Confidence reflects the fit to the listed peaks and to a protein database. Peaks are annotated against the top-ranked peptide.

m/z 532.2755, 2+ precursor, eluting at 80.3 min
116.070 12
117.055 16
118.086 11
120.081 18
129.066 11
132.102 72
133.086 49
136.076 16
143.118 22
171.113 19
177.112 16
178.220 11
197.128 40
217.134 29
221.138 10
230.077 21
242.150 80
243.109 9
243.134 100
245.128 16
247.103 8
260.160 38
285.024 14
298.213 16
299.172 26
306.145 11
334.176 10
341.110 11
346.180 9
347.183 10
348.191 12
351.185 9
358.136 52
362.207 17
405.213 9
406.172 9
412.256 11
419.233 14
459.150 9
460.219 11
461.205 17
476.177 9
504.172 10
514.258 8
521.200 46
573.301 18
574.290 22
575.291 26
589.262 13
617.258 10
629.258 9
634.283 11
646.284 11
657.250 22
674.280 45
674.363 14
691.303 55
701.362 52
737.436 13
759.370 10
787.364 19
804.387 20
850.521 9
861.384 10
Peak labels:
243.13: y2-NH3
242.15: y2-H2O
132.10: y1
691.30: b6
358.14: b3
521.20: b4
674.28: b6-NH3
260.16: y2
299.17: int GLQ
230.08: b2
804.39: b7
787.36: b7-NH3
136.08: immonium Y
341.11: b3-NH3
412.26: y4-H2O
634.28: b5
617.26: b5-NH3
504.17: b4-NH3
334.18: int YLG
406.17: int NQY
405.21: int QYL
First choice: DNQYLGLQI
Assignment confidence: near certain, 99%
Calculated monoisotopic mass: 1062.5346 Da | Matched intensity: 49% | Protein: Huntingtin (HTT, P42858) | Residues: 587-595 | Organism: Homo sapiens | Precursor neutral mass: 1062.536 Da | Stretches of unproven order: D1-N2

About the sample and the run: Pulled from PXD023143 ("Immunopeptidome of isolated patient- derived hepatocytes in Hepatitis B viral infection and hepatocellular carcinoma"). The material is from Homo sapiens. Sample conditions: extract: HLA-I bound peptides (immunoprecipitation). The peptides were analyzed without enzymatic digestion. Run on Orbitrap Fusion Lumos, fragmented with HCD.